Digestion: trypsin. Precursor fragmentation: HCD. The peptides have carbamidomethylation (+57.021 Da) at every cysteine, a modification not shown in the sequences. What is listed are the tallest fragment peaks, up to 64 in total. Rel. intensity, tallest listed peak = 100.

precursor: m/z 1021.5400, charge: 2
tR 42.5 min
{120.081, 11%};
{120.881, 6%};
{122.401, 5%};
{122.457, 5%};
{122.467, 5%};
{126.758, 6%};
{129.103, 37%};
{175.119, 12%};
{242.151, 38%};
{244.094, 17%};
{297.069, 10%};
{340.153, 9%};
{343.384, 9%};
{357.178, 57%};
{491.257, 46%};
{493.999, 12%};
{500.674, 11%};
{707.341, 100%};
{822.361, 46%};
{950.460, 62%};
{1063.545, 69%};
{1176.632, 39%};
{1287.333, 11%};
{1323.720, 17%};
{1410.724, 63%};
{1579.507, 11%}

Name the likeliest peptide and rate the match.
LQDFKSFLLKDSETSQR
Assignment confidence: near certain, 99%

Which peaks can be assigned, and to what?
imm(F) = 120.081, y1 = 175.119, b2 = 242.151, int. QD = 244.094, b3-NH3 = 340.153, b3 = 357.178, y4 = 491.257, y6 = 707.341, y7 = 822.361, y8 = 950.460, y9 = 1063.545, y10 = 1176.632, y12 = 1410.724

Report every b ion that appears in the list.
b2 and b3.

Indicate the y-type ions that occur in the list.
y1, y4, y6, y7, y8, y9, y10 and y12.